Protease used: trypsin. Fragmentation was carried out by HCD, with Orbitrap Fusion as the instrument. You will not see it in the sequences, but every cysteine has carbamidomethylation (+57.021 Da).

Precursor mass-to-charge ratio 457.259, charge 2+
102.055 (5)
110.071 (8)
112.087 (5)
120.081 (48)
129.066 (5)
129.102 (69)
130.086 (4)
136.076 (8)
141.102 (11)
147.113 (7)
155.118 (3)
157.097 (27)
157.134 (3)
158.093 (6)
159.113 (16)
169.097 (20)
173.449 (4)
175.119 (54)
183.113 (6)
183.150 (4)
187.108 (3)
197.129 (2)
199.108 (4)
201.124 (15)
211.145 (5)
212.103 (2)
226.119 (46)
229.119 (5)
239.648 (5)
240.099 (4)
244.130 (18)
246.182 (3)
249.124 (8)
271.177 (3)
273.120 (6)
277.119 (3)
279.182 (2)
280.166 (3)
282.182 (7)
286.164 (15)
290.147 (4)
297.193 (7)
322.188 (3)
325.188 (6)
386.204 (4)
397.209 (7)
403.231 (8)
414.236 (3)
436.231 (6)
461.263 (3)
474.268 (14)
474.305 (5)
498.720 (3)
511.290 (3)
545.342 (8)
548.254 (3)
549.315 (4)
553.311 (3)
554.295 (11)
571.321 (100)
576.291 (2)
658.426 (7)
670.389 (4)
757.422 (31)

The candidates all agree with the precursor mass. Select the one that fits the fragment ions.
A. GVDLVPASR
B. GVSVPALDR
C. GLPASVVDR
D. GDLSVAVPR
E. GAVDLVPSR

The answer is B, GVSVPALDR. Matched b and y ions stand at 3 for A, 11 for B, 2 for C, 2 for D and 2 for E.

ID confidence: secure
Fragment assignments: Imm-R-NH3 112.087 | a2 129.102 | int. PA-CO 141.102 | b2 157.097 | y1-NH3 158.093 | int. VS-CO 159.113 | int. PA 169.097 | y1 175.119 | int. VS 187.108 | int. VP 197.129 | int. LD-CO 201.124 | b3-H2O 226.119 | int. LD 229.119 | b3 244.130 | y2-NH3 273.120 | int. PAL 282.182 | y5^2+ 286.164 | y2 290.147 | b4-H2O 325.188 | y3-NH3 386.204 | int. PALD 397.209 | y3 403.231 | y4 474.268 | b6 511.290 | y5-H2O 553.311 | y5-NH3 554.295 | y5 571.321 | y6 670.389 | y7 757.422